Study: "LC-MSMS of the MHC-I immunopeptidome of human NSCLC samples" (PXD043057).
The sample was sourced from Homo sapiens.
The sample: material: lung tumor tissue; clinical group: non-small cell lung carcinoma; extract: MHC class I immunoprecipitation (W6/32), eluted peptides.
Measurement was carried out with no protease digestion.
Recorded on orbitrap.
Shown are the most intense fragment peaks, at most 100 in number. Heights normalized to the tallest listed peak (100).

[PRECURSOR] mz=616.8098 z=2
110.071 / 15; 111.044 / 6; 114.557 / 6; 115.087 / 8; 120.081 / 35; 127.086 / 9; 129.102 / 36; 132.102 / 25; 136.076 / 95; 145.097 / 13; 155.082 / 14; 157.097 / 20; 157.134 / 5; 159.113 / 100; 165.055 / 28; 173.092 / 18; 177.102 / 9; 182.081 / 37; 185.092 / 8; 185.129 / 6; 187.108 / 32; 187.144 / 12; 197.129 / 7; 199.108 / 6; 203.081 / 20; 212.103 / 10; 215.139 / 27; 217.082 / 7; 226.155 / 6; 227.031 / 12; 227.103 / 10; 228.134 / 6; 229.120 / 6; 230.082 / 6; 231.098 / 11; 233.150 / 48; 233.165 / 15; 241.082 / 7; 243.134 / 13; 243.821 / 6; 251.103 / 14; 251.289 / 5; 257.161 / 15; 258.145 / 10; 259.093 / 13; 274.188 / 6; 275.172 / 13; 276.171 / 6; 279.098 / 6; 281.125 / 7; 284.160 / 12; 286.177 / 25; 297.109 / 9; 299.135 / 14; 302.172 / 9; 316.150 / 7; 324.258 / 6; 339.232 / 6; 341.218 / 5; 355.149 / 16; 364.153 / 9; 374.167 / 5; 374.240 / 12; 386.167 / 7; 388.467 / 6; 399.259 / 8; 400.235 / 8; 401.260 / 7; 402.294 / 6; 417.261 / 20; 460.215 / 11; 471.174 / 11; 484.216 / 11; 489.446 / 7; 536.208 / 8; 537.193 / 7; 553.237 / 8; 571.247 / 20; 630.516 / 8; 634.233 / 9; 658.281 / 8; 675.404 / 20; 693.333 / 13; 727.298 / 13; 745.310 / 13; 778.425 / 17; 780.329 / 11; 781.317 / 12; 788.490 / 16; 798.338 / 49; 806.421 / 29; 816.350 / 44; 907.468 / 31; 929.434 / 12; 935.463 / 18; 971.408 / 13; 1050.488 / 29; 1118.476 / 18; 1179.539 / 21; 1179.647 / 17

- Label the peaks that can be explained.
  m/z 132.102: y1
m/z 157.097: a2
m/z 185.092: b2
m/z 215.139: y2-H2O
m/z 233.150: y2
m/z 281.125: b3-H2O
m/z 286.177: y3-H2O
m/z 299.135: b3
m/z 374.167: int(QSSA)
m/z 386.167: b4
m/z 399.259: y4-H2O
m/z 484.216: int(PNSGQ)
m/z 553.237: b6-H2O
m/z 571.247: b6
m/z 658.281: b7
m/z 727.298: b8-H2O
m/z 745.310: b8
m/z 798.338: b9-H2O
m/z 816.350: b9
m/z 929.434: b10

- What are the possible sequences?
  SPNSGQSSALATL (high)
Likely co-fragmented peptide: IFRYPEEDY [z=2] - y1 182.081, y2 297.109, b3 417.261, b6 806.421, b7 935.463, y7 971.408, b8 1050.488, y8 1118.476